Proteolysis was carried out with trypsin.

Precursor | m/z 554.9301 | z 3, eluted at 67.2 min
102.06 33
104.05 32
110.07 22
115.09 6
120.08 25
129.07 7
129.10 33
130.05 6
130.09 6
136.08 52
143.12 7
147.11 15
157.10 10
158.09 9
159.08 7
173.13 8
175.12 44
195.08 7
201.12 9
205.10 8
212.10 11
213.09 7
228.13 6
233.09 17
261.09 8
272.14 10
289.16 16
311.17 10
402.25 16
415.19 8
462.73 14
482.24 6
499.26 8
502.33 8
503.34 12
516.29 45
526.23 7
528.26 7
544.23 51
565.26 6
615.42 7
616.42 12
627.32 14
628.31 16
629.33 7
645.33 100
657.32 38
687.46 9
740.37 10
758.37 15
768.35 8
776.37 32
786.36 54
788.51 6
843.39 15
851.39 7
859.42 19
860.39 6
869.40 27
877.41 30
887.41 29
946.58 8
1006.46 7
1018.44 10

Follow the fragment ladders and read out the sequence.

Precursor record: m/z 554.9301 | charge 3+ | neutral mass 1661.768 Da.

The y series goes from the C-terminus, and its starting value is water plus a proton (19.018):
y1 175.12: +156.10 = R
y2 289.16: +114.04 = N
y3 402.25: +113.09 = L/I
y4 516.29: +114.04 = N
y5 645.33: +129.04 = E
y6 776.37: +131.04 = M
y7 877.41: +101.04 = T
y8 1006.46: +129.05 = E
End of the y ladder to MH+: 656.32 = a stretch that the mass alone does not identify

b ions read from the N-terminal end; the starting point is a proton (1.007):
b(n) 415.19: +414.18 = a stretch that the mass alone does not identify
b(n) 544.23: +129.04 = E
b(n) 657.32: +113.09 = L/I
b(n) 786.36: +129.04 = E
b(n) 887.41: +101.05 = T
b(n) 1018.44: +131.03 = M

Putting the steps together: [414.18]ELETMENLNR. This is not a full sequence. L = Leu or Ile.

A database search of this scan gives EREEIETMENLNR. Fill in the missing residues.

414.18 = ERE (calculated 414.186)
Calculated mass 1661.768 Da; observed 1661.768 Da.

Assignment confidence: secure
Fragment ions: a1 at 102.06, M immonium at 104.05, y1-NH3 at 158.09, y1 at 175.12, internal TM-CO at 205.10, internal NL at 228.13, internal TM at 233.09, internal ME at 261.09, y2-NH3 at 272.14, y2 at 289.16, y3 at 402.25, b3 at 415.19, y4-NH3 at 499.26, y4 at 516.29, b4-H2O at 526.23, b4 at 544.23, y5-H2O at 627.32, y5-NH3 at 628.31, a5 at 629.33, y5 at 645.33, b5 at 657.32, y6-H2O at 758.37, b6-H2O at 768.35, y6 at 776.37, b6 at 786.36, a7 at 859.42, y7-NH3 at 860.39, b7-H2O at 869.40, y7 at 877.41, b7 at 887.41, y8 at 1006.46, b8 at 1018.44